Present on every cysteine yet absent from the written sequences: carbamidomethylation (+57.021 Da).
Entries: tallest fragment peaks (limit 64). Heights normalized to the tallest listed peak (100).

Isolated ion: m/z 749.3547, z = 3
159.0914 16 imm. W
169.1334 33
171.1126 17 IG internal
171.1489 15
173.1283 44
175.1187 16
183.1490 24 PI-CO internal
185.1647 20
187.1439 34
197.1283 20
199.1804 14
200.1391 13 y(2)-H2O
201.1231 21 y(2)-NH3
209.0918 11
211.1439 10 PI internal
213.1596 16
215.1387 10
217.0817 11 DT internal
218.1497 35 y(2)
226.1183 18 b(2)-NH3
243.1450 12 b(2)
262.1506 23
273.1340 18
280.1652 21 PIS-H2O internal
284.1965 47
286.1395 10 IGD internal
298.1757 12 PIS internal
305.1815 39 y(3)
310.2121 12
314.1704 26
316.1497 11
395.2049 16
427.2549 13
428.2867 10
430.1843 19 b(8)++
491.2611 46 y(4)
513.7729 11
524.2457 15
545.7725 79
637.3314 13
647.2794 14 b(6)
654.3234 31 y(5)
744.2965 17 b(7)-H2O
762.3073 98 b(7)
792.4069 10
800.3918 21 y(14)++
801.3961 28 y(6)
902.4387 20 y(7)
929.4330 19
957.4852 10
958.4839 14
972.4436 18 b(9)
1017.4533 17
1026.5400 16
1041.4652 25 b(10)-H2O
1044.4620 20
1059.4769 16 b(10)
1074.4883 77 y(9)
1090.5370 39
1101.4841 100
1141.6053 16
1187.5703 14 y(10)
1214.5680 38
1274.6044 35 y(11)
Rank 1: NKGTMDDPISIGDTFYWSAK
Match confidence: confident
Modifications: none | Calculated monoisotopic mass: 2245.0361 Da | Mass error: +2.7 ppm | Matched intensity: 47% | Backbone bonds with an ion: 13 of 19 | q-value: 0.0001 | Source protein: Copper amine oxidase-like domain-containing protein (Cthe_2383, A3DI06) | Residues: 126-145 | Measured neutral mass: 2245.042 Da

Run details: Recorded for this sample: organism: SEM1b microbial consortium (Ruminiclostridium thermocellum, Coprothermobacter proteolyticus, Methanothermobacter thermautotrophicus and others); material: cells from culture; medium: spruce cellulose medium; time: 13 h. Protein cleavage by trypsin. These are HCD spectra acquired on Q Exactive.